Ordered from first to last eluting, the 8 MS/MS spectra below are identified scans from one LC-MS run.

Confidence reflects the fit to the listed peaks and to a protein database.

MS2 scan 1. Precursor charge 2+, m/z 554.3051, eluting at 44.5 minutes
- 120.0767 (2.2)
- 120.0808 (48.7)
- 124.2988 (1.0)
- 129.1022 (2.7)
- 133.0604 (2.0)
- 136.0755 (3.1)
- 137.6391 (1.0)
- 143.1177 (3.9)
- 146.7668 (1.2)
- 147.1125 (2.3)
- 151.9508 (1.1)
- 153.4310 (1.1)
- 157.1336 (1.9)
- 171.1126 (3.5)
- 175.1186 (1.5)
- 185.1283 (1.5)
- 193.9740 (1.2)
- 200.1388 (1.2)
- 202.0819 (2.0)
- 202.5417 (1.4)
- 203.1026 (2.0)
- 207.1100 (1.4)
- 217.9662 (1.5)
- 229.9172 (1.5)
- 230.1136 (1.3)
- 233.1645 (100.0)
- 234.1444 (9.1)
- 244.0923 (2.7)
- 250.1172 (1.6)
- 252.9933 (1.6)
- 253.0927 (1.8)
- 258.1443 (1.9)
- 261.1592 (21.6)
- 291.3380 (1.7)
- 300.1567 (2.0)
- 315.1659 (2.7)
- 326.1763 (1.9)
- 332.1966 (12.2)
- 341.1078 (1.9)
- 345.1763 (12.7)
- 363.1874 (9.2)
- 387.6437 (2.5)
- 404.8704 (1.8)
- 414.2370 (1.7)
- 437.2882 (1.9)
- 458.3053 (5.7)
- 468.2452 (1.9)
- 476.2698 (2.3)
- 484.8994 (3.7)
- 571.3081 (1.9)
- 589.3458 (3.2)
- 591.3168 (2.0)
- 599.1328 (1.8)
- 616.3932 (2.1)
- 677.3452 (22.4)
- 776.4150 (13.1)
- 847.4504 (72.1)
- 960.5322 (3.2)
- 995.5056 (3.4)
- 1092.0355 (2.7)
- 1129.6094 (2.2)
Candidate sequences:
1) FIAVSNIESK: firm
Mods: none
Monoisotopic mass: 1106.5972 Da
Intensity explained: 82%
Ion assignments: 120.0808 imm(F) | 129.1022 y1-H2O | 143.1177 int AV-CO | 147.1125 y1 | 157.1336 int IA-CO | 171.1126 int AV | 185.1283 int IA | 202.0819 int SN | 233.1645 a2 | 234.1444 y2 | 258.1443 int AVS | 261.1592 b2 | 315.1659 int SNI | 332.1966 b3 | 345.1763 y3-H2O | 363.1874 y3 | 414.2370 int VSNI | 476.2698 y4 | 677.3452 y6 | 776.4150 y7 | 847.4504 y8 | 960.5322 y9

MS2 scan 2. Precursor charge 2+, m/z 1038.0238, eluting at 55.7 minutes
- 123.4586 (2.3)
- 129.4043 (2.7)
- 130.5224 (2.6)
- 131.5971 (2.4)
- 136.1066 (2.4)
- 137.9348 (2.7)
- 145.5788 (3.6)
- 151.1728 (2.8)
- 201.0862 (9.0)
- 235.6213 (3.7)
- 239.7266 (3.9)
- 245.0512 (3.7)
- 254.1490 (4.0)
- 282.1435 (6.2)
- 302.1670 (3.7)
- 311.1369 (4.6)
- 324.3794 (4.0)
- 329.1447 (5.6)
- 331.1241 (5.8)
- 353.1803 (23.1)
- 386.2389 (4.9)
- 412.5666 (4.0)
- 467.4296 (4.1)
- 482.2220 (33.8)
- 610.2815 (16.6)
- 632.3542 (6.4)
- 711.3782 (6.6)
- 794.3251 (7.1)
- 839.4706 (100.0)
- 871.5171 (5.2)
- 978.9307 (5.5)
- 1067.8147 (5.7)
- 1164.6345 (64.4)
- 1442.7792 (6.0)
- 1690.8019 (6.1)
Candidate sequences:
1) (pyro)-QAVAEQSDVPLDPAREPAAK: good
Mods: cyclisation to pyroglutamate on the N-terminus
Monoisotopic mass: 2074.0331 Da
Intensity explained: 76%
Ion assignments: 201.0862 int AE | 254.1490 a3 | 282.1435 b3 | 329.1447 int AEQ | 331.1241 int QSD | 353.1803 b4 | 386.2389 y4 | 482.2220 b5 | 610.2815 b6 | 632.3542 y12^2 | 794.3251 b8-H2O | 839.4706 y8 | 1164.6345 y11

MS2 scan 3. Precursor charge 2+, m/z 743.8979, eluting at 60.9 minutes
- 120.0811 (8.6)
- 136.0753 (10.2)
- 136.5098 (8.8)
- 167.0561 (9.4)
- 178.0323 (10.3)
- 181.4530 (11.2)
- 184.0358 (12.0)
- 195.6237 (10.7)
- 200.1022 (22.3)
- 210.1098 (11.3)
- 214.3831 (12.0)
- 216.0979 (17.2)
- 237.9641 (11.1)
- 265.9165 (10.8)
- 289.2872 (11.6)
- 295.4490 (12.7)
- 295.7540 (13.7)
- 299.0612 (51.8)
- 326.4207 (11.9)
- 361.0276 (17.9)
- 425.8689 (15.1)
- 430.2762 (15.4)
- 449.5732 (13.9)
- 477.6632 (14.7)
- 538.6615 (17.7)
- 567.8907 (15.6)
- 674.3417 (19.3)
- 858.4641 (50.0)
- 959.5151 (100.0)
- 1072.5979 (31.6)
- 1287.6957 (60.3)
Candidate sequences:
1) AQSQLTALDEAIAR: good
Mods: none
Monoisotopic mass: 1485.7787 Da
Intensity explained: 49%
Ion assignments: 200.1022 b2 | 216.0979 int QS | 430.2762 y4 | 674.3417 y6 | 858.4641 y8 | 959.5151 y9 | 1072.5979 y10 | 1287.6957 y12

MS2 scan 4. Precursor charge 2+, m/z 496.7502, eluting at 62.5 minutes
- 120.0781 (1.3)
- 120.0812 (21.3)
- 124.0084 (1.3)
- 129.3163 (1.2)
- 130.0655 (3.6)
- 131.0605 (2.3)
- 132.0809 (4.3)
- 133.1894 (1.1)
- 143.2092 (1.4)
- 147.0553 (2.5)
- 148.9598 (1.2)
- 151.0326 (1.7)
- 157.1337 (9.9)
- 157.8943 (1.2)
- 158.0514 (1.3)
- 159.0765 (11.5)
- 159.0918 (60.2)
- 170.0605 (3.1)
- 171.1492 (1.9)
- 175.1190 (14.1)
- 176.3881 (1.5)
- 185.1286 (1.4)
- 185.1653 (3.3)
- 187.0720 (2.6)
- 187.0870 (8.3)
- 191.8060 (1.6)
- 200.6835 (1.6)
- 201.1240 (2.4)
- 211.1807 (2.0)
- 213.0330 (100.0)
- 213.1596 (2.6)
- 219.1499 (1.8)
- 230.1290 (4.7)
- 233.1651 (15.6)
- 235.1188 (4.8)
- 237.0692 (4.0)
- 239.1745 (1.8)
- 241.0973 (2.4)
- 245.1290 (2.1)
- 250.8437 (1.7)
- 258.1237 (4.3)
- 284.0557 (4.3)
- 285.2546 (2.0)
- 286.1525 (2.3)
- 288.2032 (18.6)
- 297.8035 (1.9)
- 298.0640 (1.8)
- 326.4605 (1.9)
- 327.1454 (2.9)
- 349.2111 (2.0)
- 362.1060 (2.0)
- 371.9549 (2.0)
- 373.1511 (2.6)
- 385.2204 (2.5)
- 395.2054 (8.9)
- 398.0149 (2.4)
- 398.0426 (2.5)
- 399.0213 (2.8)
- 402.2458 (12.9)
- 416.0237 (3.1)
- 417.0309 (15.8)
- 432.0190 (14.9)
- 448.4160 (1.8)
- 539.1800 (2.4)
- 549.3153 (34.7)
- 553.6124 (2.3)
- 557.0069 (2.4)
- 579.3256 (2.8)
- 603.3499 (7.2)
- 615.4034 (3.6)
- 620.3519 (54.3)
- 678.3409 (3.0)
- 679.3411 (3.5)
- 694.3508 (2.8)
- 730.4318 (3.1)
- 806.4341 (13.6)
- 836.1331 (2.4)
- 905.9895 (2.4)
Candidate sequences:
1) DAWAFVQR: firm
Mods: none
Monoisotopic mass: 991.4876 Da
Intensity explained: 44%
Ion assignments: 120.0812 imm(F) | 159.0765 a2 | 159.0918 imm(W) | 175.1190 y1 | 187.0720 b2 | 230.1290 int AW-CO | 258.1237 int AW | 286.1525 y2-NH3 | 373.1511 b3 | 385.2204 y3-NH3 | 395.2054 y6-NH3^2 | 402.2458 y3 | 549.3153 y4 | 620.3519 y5 | 806.4341 y6

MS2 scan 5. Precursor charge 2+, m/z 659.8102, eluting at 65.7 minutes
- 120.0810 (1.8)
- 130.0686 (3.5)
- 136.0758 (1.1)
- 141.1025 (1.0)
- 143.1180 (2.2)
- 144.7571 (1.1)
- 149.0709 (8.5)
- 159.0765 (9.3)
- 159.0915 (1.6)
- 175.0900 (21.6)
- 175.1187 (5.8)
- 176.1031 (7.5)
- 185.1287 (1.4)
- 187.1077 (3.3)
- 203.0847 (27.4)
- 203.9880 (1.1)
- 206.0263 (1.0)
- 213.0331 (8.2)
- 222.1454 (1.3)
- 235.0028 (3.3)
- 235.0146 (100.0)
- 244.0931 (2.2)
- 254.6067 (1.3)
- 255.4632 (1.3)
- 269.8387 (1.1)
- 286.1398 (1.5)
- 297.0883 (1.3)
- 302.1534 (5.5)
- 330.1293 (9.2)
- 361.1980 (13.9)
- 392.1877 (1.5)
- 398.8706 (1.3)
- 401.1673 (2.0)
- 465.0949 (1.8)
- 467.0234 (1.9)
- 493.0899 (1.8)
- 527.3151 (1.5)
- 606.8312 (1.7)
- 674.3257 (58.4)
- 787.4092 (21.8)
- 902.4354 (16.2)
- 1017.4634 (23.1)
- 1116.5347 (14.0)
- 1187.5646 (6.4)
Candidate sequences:
1) MAVDDLPSEWR: firm
Mods: none
Monoisotopic mass: 1317.6023 Da
Intensity explained: 57%
Ion assignments: 159.0915 imm(W) | 175.0900 a2 | 175.1187 y1 | 203.0847 b2 | 286.1398 int AVD | 302.1534 b3 | 330.1293 int VDD | 361.1980 y2 | 401.1673 int AVDD | 674.3257 y5 | 787.4092 y6 | 902.4354 y7 | 1017.4634 y8 | 1116.5347 y9 | 1187.5646 y10

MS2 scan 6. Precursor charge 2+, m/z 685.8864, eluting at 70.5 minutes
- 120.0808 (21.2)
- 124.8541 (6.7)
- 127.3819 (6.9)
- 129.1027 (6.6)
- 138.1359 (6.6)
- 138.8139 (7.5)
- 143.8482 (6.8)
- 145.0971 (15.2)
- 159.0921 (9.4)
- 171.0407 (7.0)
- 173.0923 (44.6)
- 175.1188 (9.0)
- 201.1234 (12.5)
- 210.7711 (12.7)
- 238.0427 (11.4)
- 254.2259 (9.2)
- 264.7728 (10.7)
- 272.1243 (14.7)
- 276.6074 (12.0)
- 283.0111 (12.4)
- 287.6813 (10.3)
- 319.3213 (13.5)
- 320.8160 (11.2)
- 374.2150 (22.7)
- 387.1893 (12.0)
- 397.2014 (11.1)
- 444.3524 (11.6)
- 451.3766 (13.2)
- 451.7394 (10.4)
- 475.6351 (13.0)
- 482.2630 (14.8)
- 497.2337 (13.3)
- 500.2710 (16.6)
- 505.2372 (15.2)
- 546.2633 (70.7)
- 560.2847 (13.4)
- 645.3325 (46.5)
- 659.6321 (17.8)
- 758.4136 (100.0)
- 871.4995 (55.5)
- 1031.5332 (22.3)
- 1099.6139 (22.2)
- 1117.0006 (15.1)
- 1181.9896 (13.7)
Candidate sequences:
1) TAVDLILVGDQAR: firm
Mods: none
Monoisotopic mass: 1369.7565 Da
Intensity explained: 55%
Ion assignments: 145.0971 a2 | 173.0923 b2 | 175.1188 y1 | 272.1243 int VGD | 374.2150 y3 | 387.1893 b4 | 482.2630 b5-H2O | 500.2710 b5 | 546.2633 y5 | 645.3325 y6 | 758.4136 y7 | 871.4995 y8 | 1099.6139 y10

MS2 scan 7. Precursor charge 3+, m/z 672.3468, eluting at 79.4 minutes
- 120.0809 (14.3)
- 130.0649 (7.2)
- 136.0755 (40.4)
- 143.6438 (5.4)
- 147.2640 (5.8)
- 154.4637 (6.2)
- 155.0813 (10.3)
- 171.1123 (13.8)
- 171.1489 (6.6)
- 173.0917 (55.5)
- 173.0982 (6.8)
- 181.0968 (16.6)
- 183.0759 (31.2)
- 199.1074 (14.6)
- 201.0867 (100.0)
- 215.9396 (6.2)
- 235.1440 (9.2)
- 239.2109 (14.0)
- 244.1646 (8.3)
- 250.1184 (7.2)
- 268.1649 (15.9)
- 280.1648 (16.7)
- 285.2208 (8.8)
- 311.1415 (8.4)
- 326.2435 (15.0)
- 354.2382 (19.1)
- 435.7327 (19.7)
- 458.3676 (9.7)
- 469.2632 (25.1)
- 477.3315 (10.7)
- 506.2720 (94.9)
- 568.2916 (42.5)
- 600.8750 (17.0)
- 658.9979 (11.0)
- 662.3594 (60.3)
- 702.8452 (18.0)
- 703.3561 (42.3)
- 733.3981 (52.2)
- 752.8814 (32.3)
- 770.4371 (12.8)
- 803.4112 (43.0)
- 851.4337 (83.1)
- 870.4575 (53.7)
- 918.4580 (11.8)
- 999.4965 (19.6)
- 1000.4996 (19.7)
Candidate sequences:
1) EAIPTVYELEHAGVPFSR: good
Mods: none
Monoisotopic mass: 2014.0160 Da
Intensity explained: 62%
Ion assignments: 120.0809 imm(F) | 136.0755 imm(Y) | 171.1123 int PT-CO | 173.0917 a2 | 181.0968 int PT-H2O | 183.0759 b2-H2O | 199.1074 int PT | 201.0867 b2 | 435.7327 y8^2 | 506.2720 y4 | 662.3594 y6 | 702.8452 y12^2 | 733.3981 y7 | 851.4337 y15^2 | 870.4575 y8 | 999.4965 y9 | 1000.4996 y9 isotope

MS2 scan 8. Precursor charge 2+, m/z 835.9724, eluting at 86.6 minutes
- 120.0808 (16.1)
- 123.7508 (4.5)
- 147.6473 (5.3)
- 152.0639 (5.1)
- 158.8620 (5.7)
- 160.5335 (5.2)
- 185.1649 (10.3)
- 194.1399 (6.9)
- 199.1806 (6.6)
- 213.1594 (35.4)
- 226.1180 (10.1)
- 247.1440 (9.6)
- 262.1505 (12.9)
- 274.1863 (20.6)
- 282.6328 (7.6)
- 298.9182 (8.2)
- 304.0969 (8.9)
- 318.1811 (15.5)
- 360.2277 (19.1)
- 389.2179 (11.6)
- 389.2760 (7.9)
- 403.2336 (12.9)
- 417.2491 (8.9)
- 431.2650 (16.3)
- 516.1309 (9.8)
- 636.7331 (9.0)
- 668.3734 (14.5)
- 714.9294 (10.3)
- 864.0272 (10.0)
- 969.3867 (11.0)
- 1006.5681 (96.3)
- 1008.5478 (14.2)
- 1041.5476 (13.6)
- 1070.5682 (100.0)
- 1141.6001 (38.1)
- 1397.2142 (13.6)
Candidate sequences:
1) VLFVAAPQLPM(ox)VDVR: good
Mods: oxidation on M11
Monoisotopic mass: 1669.9225 Da
Intensity explained: 68%
Ion assignments: 120.0808 imm(F) | 185.1649 a2 | 213.1594 b2 | 226.1180 int PQ | 247.1440 int FV | 274.1863 y2 | 318.1811 int FVA | 360.2277 b3 | 389.2179 y3 | 431.2650 int LFVA | 668.3734 y6-CH4SO | 1006.5681 y9-CH4SO | 1070.5682 y9 | 1141.6001 y10

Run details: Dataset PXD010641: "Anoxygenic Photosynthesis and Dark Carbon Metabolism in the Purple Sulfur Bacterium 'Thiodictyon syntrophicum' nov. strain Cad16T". The sample was obtained from Candidatus Thiodictyon syntrophicum str. Cad16. The sample: strain: Cad16T; genome: GCA_002813775.1; material: cells from in situ dialysis bag culture; medium: autotrophic Pfennig's medium II; setting: Lake Cadagno chemocline, in situ. Proteins were proteolysed with trypsin. Instrument: Q Exactive, HCD.